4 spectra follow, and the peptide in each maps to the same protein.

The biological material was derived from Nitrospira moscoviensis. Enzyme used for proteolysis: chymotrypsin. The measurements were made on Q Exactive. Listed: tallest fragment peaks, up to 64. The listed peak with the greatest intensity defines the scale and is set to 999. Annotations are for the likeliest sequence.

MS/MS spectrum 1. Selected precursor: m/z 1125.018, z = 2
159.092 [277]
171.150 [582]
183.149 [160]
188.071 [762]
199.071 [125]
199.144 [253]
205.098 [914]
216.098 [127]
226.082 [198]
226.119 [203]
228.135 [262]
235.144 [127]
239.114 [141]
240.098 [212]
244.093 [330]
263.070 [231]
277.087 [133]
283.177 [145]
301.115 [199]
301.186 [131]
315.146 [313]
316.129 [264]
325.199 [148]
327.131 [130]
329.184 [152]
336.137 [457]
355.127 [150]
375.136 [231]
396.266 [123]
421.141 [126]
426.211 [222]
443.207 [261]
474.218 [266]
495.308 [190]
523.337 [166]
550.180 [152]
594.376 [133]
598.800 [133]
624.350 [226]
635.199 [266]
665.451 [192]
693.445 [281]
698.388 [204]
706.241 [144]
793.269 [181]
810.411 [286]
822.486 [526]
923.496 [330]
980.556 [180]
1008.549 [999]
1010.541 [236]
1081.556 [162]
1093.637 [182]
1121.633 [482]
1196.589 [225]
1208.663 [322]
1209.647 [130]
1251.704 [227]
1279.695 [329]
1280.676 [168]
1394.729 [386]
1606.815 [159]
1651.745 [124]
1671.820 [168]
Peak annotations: 205.098 [y(1) +W]; 336.137 [y(2) +M]; 199.144 [b(2) +VV]; 523.337 [b(5) +PAR]; 594.376 [b(6) +A]; 693.445 [b(7) +V]; 822.486 [b(8) +E]; 1008.549 [b(10) +GE]; 1121.633 [b(11) +I]; 1208.663 [b(12) +S]; 1279.695 [b(13) +A]; 1394.729 [b(14) +D]; 1606.815 [b(16)-CH4SO]; 171.150 [a(2)]; 665.451 [a(7)]; 980.556 [a(10)]; 1093.637 [a(11)]; 1251.704 [a(13)]; 325.199 [PAR internal]; 375.136 [NEM internal]; 421.141 [SADM[Oxidation] internal]; 495.308 [PARAV internal]; 624.350 [PARAVE internal]; 159.092 [imm W]
Match: VVPARAVEGEISADM[Oxidation]ENEMW
Confidence: 98%

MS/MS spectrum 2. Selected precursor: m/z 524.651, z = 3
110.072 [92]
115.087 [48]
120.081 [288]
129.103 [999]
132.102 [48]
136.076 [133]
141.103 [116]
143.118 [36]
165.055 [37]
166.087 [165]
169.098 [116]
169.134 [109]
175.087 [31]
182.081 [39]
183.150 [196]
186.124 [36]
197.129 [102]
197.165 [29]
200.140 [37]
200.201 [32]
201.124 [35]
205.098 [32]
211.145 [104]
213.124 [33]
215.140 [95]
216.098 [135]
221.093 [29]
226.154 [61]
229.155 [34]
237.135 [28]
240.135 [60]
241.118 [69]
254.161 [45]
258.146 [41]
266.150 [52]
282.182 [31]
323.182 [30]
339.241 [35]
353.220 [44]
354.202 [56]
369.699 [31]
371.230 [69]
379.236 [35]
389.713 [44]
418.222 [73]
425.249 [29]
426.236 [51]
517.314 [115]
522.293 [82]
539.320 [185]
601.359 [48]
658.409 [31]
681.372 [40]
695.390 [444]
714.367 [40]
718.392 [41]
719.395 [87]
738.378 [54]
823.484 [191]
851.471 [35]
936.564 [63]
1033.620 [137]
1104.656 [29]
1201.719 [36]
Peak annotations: 166.087 [y(1) +F]; 695.390 [y(5)]; 823.484 [y(6) +K]; 936.564 [y(7) +I]; 1033.620 [y(8) +P]; 517.314 [y(8)^2]; 1104.656 [y(9) +A]; 1201.719 [y(10) +P]; 601.359 [y(10)^2]; 258.146 [b(2) +KE]; 371.230 [b(3) +L]; 539.320 [b(5) +PA]; 240.135 [b(2)-H2O]; 241.118 [b(2)-NH3]; 353.220 [b(3)-H2O]; 354.202 [b(3)-NH3]; 522.293 [b(5)-NH3]; 266.150 [PAP internal]; 282.182 [LPA internal]; 339.241 [PIK internal]; 379.236 [LPAP internal]; 120.081 [imm F]; 136.076 [imm Y]
Match: KELPAPIKPRYLF
Confidence: 99%

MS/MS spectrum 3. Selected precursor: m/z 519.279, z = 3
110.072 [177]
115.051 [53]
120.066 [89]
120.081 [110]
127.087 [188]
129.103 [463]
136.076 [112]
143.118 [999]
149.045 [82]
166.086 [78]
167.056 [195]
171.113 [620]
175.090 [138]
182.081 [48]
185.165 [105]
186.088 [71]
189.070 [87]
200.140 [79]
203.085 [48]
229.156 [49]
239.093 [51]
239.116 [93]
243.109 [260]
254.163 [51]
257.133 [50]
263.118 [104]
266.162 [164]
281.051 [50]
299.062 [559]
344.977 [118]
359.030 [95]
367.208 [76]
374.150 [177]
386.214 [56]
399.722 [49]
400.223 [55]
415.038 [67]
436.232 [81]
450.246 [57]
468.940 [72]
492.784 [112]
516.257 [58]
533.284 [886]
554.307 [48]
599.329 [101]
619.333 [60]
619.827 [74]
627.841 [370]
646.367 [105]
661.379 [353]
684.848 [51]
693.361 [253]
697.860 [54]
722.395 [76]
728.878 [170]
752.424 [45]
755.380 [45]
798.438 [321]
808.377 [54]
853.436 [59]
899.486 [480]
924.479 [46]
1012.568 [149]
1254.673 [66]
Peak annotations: 166.086 [y(1) +F]; 436.232 [y(3) +RN]; 533.284 [y(4) +P]; 661.379 [y(5) +K]; 798.438 [y(6) +H]; 399.722 [y(6)^2]; 899.486 [y(7) +T]; 450.246 [y(7)^2]; 1012.568 [y(8) +I]; 599.329 [y(10)^2 +GQ]; 1254.673 [y(11) +G]; 627.841 [y(11)^2]; 693.361 [y(12)^2 +M]; 728.878 [y(13)^2 +A]; 171.113 [b(2) +VA]; 516.257 [y(4)-NH3]; 684.848 [y(12)-NH3^2]; 143.118 [a(2)]; 115.051 [GG internal]; 175.090 [AM-CO internal]; 186.088 [GQ internal]; 189.070 [MG internal]; 203.085 [AM internal]; 239.116 [TH internal]; 243.109 [GGQ internal]; 254.163 [PR internal]; 266.162 [HK internal]; 367.208 [THK internal]; 374.150 [MGGQ internal]; 400.223 [GQIT internal]; 110.072 [imm H]; 120.081 [imm F]
Match: VAMGGQITHKPRNF
Confidence: 99%

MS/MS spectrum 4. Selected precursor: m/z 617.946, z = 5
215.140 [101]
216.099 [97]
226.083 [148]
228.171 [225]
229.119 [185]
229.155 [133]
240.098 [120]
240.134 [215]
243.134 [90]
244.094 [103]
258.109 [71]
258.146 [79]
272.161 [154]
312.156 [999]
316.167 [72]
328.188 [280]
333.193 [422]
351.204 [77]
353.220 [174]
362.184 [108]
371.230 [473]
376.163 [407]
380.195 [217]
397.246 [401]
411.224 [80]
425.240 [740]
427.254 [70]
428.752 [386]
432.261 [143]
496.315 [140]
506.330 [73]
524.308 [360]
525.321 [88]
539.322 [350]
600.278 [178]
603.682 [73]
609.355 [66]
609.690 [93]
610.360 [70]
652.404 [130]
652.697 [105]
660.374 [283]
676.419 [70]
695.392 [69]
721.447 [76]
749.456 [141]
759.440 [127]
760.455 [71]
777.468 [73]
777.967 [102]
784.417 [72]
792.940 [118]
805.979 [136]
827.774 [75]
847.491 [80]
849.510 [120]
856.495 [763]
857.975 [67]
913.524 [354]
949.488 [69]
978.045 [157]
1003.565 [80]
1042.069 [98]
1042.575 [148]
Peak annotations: 333.193 [y(2) +KW]; 432.261 [y(3) +V]; 660.374 [y(5) +DI]; 759.440 [y(6) +V]; 856.495 [y(7) +P]; 428.752 [y(7)^2]; 1003.565 [y(8) +F]; 258.146 [b(2) +KE]; 371.230 [b(3) +L]; 539.322 [b(5) +PA]; 749.456 [b(7) +PI]; 777.468 [b(13)^2]; 805.979 [b(14)^2 +G]; 913.524 [b(16)^2 +TN]; 609.355 [b(16)^3]; 978.045 [b(17)^2 +E]; 1042.069 [b(18)^2 +Q]; 316.167 [y(2)-NH3]; 240.134 [b(2)-H2O]; 353.220 [b(3)-H2O]; 847.491 [b(15)-H2O^2]; 312.156 [PVD internal]; 328.188 [VDI internal]; 411.224 [ELPA internal]; 425.240 [PVDI internal]; 427.254 [VDIV internal]; 524.308 [PVDIV internal]; 652.404 [PVDIVK internal]; 609.690 [b(16)^3 M+1]; 777.967 [b(13)^2 M+1]; 1042.575 [b(18)^2 M+1]
Match: KELPAPIKPRYLFGTNEQFPVDIVKW
Confidence: 99%

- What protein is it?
  Putative Nitrite oxidoreductase, cytochrome c containing membrane subunit (NITMOv2_3640, A0A0K2GHE3).

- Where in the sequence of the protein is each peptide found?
  VVPARAVEGEISADMENEMW (308-327), VAMGGQITHKPRNF (335-348), KELPAPIKPRYLF (431-443), KELPAPIKPRYLFGTNEQFPVDIVKW (431-456).

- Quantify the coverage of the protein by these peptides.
  Together they cover 60 out of 591 residues (10%).